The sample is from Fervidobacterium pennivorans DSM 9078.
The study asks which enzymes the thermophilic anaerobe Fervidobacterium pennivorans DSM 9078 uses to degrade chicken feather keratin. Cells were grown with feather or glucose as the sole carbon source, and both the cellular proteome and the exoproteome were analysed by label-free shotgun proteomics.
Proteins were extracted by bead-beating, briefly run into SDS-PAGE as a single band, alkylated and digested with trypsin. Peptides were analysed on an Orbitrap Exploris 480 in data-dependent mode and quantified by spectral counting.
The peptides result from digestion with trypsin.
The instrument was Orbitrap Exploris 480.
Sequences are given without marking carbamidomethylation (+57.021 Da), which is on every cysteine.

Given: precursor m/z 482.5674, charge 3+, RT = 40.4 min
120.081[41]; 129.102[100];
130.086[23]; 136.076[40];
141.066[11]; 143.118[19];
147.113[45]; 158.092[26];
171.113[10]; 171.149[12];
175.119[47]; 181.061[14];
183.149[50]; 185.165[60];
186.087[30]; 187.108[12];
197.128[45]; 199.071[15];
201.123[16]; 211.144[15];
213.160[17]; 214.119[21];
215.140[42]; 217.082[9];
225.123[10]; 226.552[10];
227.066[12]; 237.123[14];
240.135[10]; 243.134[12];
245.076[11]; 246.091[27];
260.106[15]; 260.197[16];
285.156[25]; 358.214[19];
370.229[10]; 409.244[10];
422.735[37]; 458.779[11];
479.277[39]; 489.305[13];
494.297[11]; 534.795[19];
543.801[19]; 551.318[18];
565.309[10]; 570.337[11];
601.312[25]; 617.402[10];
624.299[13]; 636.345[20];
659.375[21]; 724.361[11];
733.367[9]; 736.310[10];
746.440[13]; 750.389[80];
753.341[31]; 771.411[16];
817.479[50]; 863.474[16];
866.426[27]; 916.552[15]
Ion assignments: y1 175.119, y6^2+ 358.214, y7^2+ 422.735, y8^2+ 479.277, y9^2+ 543.801, y10^2+ 601.312, b2 245.076, y1-17 158.092, y9-18^2+ 534.795, b2-18 227.066, a2 217.082
Top hit: EDDELEAVRVDR
Estimated confidence: almost certain
Mods: none | Chemical formula: C58H96N18O25 | Backbone bonds with an ion: 6 of 11 | Neutral mass: 1444.680 Da | Order taken from the database: E1-D2, A7-D11